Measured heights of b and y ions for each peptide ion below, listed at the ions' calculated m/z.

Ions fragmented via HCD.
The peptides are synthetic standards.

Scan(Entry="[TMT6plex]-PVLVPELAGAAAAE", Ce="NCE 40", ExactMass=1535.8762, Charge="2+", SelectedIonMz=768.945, mz=np.array([148.060, 219.098, 426.291, 539.375, 638.444, 864.539, 977.623, 1048.660, 1105.682]), relInt=np.array([7, 6, 11, 32, 100, 52, 5, 1, 2]), annotation=["y1+", "y2+", "b2+", "b3+", "b4+", "b6+", "b7+", "b8+", "b9+"])

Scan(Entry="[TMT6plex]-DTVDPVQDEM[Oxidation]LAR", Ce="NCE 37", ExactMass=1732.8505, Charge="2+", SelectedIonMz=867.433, mz=np.array([175.119, 246.156, 345.197, 359.240, 446.245, 506.276, 545.313, 635.318, 660.340, 757.393, 856.461, 984.520, 1074.525, 1099.547, 1228.589]), relInt=np.array([17, 3, 23, 4, 18, 1, 14, 4, 100, 5, 13, 4, 6, 9, 3]), annotation=["y1+", "y2+", "b1+", "y3+", "b2+", "y4+", "b3+", "y5+", "b4+", "b5+", "b6+", "b7+", "y9+", "b8+", "b9+"])

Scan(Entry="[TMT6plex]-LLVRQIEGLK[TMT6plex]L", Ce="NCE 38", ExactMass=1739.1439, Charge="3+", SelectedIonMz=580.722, mz=np.array([132.102, 343.254, 356.258, 420.287, 456.338, 476.829, 489.360, 541.350, 555.407, 569.861, 593.379, 602.444, 626.403, 642.914, 659.465, 699.456, 711.508, 788.508, 901.592, 1029.651, 1081.693, 1251.799]), relInt=np.array([5, 32, 65, 23, 51, 11, 49, 63, 46, 13, 15, 21, 13, 17, 100, 49, 12, 62, 16, 14, 5, 6]), annotation=["y1+", "b1+", "b4++", "b5++", "b2+", "b6++", "y2+", "b7++", "b3+", "b8++", "y8++", "y3+", "b9++", "y9++", "y4+", "y10++", "b4+", "y5+", "y6+", "y7+", "b7+", "b9+"])

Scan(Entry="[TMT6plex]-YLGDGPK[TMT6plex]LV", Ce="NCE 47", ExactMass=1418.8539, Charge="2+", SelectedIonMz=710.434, mz=np.array([231.170, 393.234, 506.318, 563.339, 588.428, 595.353, 678.366, 685.481, 735.387, 742.502, 832.440, 857.529, 914.551, 1027.635]), relInt=np.array([20, 100, 24, 12, 4, 4, 59, 12, 12, 31, 2, 2, 5, 3]), annotation=["y2+", "b1+", "b2+", "b3+", "y3+", "b7++", "b4+", "y4+", "b5+", "y5+", "b6+", "y6+", "y7+", "y8+"])

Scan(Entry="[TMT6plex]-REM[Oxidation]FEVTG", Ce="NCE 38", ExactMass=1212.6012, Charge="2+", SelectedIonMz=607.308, mz=np.array([177.087, 276.155, 386.271, 405.212, 469.734, 515.314, 519.268, 569.792, 938.460, 1037.529]), relInt=np.array([76, 5, 7, 5, 100, 5, 25, 7, 18, 4]), annotation=["y2+", "y3+", "b1+", "b4++", "b5++", "b2+", "b6++", "b7++", "b5+", "b6+"])